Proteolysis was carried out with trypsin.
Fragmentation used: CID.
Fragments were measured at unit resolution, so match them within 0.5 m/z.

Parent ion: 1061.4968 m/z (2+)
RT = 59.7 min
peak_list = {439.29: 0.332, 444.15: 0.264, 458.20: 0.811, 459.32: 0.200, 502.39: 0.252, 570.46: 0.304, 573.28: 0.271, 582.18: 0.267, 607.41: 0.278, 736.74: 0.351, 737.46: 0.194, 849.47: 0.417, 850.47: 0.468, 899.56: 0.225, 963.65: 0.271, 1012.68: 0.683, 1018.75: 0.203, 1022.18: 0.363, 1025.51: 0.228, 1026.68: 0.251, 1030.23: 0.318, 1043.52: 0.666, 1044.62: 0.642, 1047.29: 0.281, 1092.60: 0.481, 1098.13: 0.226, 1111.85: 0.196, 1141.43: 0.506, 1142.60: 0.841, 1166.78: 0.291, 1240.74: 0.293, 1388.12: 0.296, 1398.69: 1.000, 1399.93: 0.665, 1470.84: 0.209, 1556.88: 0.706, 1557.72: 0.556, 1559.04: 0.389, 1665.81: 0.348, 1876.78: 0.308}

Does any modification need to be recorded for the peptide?
Yes. The peptide carries the following: oxidation on M1.

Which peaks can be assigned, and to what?
458.20 -> y4+; 573.28 -> y5+; 849.47 -> y7+; 1012.68 -> y8+; 1141.43 -> y9+; 1240.74 -> y10+; 1398.69 -> y12+; 1556.88 -> y14+; 963.65 -> b10-H2O+; 1092.60 -> b11-H2O+; 439.29 -> a4+; 459.32 -> y4+ iso1; 1557.72 -> y14+ iso1

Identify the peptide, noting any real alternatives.
M[Oxidation]VGYVSAGTVEYLYDPEGR 0.99

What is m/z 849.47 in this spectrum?
The identity of the m/z 849.47 peak is y7+: the last 7 residues (LYDPEGR), charge 1+.